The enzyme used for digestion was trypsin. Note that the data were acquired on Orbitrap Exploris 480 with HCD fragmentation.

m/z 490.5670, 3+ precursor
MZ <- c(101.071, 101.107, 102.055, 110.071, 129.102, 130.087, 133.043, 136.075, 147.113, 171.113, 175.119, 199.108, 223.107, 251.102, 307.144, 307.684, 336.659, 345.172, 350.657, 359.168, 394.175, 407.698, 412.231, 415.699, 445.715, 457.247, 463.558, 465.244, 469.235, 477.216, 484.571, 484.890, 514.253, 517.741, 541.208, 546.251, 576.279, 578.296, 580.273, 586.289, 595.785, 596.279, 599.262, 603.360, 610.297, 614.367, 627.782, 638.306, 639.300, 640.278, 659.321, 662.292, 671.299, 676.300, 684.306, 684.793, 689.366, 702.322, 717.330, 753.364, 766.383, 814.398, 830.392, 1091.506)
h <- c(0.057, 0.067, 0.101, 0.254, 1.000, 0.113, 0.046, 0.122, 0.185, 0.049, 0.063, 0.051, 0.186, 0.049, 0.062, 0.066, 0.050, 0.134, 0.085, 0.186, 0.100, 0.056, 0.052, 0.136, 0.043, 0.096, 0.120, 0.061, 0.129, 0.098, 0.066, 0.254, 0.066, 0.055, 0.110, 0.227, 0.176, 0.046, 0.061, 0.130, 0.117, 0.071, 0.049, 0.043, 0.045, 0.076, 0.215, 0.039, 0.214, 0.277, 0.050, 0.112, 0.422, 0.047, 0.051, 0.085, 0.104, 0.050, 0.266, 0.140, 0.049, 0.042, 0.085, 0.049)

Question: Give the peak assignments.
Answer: 147.113: y1 +K; 307.144: y2 +C[Carbamidomethyl]; 394.175: y3 +S; 541.208: y4 +M[Oxidation]; 640.278: y5 +V; 753.364: y6 +I; 445.715: y7 2+ +H; 517.741: y9 2+ +GS; 1091.506: y10 +G; 546.251: y10 2+; 627.782: y11 2+ +Y; 671.299: y12 2+ +S; 580.273: b6; 717.330: b7 +H; 359.168: b7 2+; 465.244: b9 2+ +IV; 662.292: b12 2+ +M[Oxidation]SC[Carbamidomethyl]; 129.102: y1-H2O; 130.087: y1-NH3; 576.279: y5-CH4SO; 689.366: y6-CH4SO; 514.253: y10-CH4SO 2+; 595.785: y11-CH4SO 2+; 639.300: y12-CH4SO 2+; 199.108: b2-NH3; 350.657: b7-NH3 2+; 101.107: a1; 469.235: parent-CH4SO 3+; 484.890: parent-NH3 3+; 223.107: int. SY-CO; 251.102: int. SY; 110.071: imm. H; 133.043: imm. C(cam); 136.075: imm. Y

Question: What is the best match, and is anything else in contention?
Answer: KSYGGSHIVM[Oxidation]SC[Carbamidomethyl]K 0.99

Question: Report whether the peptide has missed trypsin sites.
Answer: Number missed: 1, directly after K1.

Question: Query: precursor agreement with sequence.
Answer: The mass error is -0.7 ppm, as the calculated m/z is 490.5674.

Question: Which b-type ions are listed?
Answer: b6, b7, b9 and b12.